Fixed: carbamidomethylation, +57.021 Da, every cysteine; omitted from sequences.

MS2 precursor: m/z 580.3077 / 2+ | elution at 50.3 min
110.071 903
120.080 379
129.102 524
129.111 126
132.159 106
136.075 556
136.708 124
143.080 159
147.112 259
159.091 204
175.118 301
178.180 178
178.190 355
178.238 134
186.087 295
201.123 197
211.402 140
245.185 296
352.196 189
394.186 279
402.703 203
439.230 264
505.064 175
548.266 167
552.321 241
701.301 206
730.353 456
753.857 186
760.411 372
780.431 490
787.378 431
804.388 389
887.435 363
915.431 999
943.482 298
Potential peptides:
* TIHSYQGQII (prob. 98%)
Modified residues: none
Elemental formula: C52H82N14O16
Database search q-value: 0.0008
Source protein: Melanoma inhibitory activity protein 2 (MIA2, Q96PC5)
Residues: 1053-1062
Taxon: Homo sapiens
Measured neutral mass: 1158.601 Da
Stretches of unproven order: T1-H3, Y5-Q6
What each peak is:
- 245.185: y2
- 352.196: b3
- 439.230: b4
- 730.353: b6
- 787.378: b7
- 394.186: b7++
- 915.431: b8
- 887.435: a8
- 110.071: imm(H)
- 136.075: imm(Y)

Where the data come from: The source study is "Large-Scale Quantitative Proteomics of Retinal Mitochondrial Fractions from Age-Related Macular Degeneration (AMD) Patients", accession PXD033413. The biological source of the sample is Homo sapiens. The proteins were cleaved with trypsin. The instrument in this experiment was Orbitrap Fusion Lumos.